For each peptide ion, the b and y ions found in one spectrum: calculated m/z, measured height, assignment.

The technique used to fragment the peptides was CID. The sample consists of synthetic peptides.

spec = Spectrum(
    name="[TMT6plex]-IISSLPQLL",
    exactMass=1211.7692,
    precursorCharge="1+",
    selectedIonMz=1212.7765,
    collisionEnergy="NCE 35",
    mass_to_charge=[456.338, 470.297, 543.370, 583.381, 630.402, 743.486, 757.445, 840.539, 870.529, 968.598, 1081.682],
    intensity=[80, 20, 90, 20, 320, 679, 20, 50, 50, 519, 999],
    annotation=["b2", "y4", "b3", "y5", "b4", "b5", "y7", "b6", "y8", "b7", "b8"]
)

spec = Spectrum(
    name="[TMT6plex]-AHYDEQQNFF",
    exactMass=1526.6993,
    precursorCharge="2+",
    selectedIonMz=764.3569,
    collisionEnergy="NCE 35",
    mass_to_charge=[301.207, 313.155, 423.203, 427.198, 438.266, 487.232, 551.262, 555.256, 601.330, 608.283, 681.817, 683.315, 716.357, 845.399, 973.458, 1090.448, 1101.516, 1215.559],
    intensity=[10, 20, 20, 10, 30, 40, 110, 20, 60, 539, 999, 30, 110, 40, 70, 40, 70, 20],
    annotation=["b1", "y2", "b5++", "y3", "b2", "b6++", "b7++", "y4", "b3", "b8++", "b9++", "y5", "b4", "b5", "b6", "y8", "b7", "b8"]
)

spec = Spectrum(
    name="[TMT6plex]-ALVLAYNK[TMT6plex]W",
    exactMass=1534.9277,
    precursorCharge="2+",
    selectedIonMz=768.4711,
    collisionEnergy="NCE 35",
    mass_to_charge=[301.207, 414.291, 512.295, 513.360, 562.355, 618.371, 626.444, 666.426, 676.398, 697.481, 839.461, 860.544, 910.498, 974.587, 1023.582, 1122.651, 1235.735],
    intensity=[370, 659, 60, 879, 180, 10, 689, 639, 400, 629, 629, 200, 899, 140, 999, 480, 290],
    annotation=["b1", "b2", "y6++", "b3", "y2", "y8++", "b4", "b8++", "y3", "b5", "y4", "b6", "y5", "b7", "y6", "y7", "y8"]
)

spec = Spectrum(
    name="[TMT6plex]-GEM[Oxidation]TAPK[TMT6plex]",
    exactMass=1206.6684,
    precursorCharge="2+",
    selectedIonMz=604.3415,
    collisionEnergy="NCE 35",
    mass_to_charge=[416.234, 473.328, 544.366, 563.270, 735.354],
    intensity=[250, 999, 250, 500, 500],
    annotation=["b2", "y2", "y3", "b3", "b5"]
)

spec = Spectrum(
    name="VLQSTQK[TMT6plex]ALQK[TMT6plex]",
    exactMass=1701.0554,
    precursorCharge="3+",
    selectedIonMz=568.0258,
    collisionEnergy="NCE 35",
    mass_to_charge=[213.160, 252.671, 309.213, 341.218, 376.276, 428.250, 504.334, 507.811, 523.360, 529.298, 543.329, 587.390, 599.871, 617.418, 637.913, 657.357, 663.901, 681.429, 688.456, 745.459, 802.001],
    intensity=[30, 10, 10, 70, 400, 160, 939, 230, 250, 110, 539, 190, 999, 360, 140, 50, 260, 340, 300, 250, 10],
    annotation=["b2", "y2++", "y3++", "b3", "y1", "b4", "y2", "b7++", "y5++", "b5", "b8++", "y6++", "b9++", "y3", "y7++", "b6", "b10++", "y8++", "y4", "y9++", "y10++"]
)